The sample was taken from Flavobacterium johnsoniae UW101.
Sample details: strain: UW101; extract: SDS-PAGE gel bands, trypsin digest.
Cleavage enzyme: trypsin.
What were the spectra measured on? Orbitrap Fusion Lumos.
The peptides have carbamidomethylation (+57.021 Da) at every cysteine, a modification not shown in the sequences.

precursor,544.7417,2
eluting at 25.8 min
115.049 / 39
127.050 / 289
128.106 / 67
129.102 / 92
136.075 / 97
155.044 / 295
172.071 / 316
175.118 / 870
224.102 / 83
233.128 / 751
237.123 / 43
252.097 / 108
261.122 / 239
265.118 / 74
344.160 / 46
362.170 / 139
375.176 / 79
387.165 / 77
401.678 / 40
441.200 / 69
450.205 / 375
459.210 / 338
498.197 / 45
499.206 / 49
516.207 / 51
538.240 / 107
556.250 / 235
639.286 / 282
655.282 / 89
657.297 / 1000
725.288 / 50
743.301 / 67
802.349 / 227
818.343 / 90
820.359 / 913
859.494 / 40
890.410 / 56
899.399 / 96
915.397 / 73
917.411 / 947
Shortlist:
1. GNPYTYW[Dioxidation]R (prob. 90%)
Modifications: dioxidation on W7 | Theoretical neutral mass: 1087.4723 Da | Error: -3.2 ppm | Matched intensity: 86% | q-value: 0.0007 | Species: Flavobacterium johnsoniae | Measured neutral mass: 1087.469 Da | Residues whose order the peaks leave open: G1-N2, Y6-W7
Matched peaks:
  136.08 imm. Y
  155.04 b2-NH3
  172.07 b2
  175.12 y1
  233.13 int PY-CO
  237.12 int YT-CO
  252.10 b3-NH3
  261.12 int PY
  265.12 int YT
  344.16 int PYT-H2O
  362.17 int PYT
  375.18 y2-H2O
  401.68 y5-H2O(2+)
  450.21 y6-H2O(2+)
  459.21 y6(2+)
  516.21 b5-NH3
  538.24 y3-H2O
  556.25 y3
  639.29 y4-H2O
  657.30 y4
  743.30 int PYTYW[Dioxidation]
  802.35 y5-H2O
  820.36 y5
  899.40 y6-H2O
  917.41 y6